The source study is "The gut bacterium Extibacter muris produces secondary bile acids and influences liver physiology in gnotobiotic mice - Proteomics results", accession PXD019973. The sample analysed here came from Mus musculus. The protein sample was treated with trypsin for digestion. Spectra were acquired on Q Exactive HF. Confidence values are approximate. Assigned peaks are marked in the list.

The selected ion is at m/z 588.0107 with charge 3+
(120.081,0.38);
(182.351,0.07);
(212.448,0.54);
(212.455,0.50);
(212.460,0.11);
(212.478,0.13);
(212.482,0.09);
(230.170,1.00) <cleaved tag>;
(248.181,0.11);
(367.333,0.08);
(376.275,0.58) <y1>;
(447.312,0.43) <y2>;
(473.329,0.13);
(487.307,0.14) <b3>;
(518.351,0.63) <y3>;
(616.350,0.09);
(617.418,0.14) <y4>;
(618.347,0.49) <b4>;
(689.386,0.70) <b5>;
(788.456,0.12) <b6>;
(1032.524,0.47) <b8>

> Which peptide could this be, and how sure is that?
* (+229.16)-SLGMAVEDLVAAK(+229.16) (prob. 0.99)

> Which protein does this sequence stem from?
Ketimine reductase mu-crystallin (Crym, O54983), residues 291 to 303.